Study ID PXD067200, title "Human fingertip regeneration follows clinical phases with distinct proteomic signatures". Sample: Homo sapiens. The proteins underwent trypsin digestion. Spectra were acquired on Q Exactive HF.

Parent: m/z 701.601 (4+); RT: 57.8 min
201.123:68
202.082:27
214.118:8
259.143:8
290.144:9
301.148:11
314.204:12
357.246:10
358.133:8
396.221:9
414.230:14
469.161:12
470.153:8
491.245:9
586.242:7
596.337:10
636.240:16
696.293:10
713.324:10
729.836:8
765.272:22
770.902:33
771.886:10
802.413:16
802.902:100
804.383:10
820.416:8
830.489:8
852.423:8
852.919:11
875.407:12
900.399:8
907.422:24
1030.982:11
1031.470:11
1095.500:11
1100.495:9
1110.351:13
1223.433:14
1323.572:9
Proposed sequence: SLLSNVEGDNAVPM[+15.9949]QHNNRPT[+27.9949]QPLK 30%
Assigned peaks: [(201.123, "b2"), (301.148, "int SNV"), (314.204, "b3"), (357.246, "y3"), (358.133, "int GDNA"), (414.230, "int LSNV"), (596.337, "b6-H2O"), (802.902, "y13++"), (852.423, "y14++"), (852.919, "y14++ isotope"), (1030.982, "y18++"), (1095.500, "b20++"), (1100.495, "b11")]